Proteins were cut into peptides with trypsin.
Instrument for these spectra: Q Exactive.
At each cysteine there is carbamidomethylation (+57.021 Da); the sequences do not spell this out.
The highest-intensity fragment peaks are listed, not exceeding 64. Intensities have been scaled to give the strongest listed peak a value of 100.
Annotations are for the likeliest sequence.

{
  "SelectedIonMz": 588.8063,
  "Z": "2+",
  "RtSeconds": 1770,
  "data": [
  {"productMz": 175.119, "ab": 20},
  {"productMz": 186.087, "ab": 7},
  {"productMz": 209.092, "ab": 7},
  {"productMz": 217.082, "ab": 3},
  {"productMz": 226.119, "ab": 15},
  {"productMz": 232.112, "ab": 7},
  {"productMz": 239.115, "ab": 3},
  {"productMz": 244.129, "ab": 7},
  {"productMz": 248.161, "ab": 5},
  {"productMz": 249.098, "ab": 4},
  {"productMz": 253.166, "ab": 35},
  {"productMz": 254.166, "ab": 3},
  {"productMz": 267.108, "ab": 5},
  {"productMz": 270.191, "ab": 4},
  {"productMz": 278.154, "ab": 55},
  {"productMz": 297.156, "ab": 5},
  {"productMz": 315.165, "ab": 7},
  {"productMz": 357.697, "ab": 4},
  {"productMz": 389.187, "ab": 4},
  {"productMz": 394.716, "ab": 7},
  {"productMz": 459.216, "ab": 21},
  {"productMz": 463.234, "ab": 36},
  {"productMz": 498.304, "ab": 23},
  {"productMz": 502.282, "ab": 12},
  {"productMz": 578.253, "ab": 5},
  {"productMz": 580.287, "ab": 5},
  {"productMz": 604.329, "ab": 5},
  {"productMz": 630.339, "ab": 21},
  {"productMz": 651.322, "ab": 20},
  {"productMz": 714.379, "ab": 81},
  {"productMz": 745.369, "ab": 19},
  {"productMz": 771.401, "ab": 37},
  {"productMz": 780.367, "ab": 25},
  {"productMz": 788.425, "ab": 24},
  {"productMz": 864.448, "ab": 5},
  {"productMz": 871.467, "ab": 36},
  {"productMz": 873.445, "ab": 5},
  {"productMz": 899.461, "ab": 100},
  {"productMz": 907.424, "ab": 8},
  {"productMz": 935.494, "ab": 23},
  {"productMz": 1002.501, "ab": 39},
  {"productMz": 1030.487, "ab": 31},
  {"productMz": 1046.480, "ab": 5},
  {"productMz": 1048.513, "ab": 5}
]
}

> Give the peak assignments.
278.15,y2
463.23,y4
907.42,y8
270.19,b2
498.30,b4
714.38,b6
357.70,b6^2+
771.40,b7
899.46,b8
389.19,y3-NH3
253.17,b2-NH3
871.47,a8
186.09,int GQ
217.08,int TD

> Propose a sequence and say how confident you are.
- IRVETDGQMK (prob. 99%)

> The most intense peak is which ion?
The peak at m/z 899.461 is the ion b8, which here means the first 8 residues (IRVETDGQ), charge 1+.

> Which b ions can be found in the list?
b2, b4, b6, b7 and b8.

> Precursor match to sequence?
Calculated m/z 588.8057 implies an error of +1.0 ppm.

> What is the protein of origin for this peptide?
Glutamate synthase subunit GltB (gltB, A0ABM8RF61, Nitrospira defluvii), residues 1091 to 1100.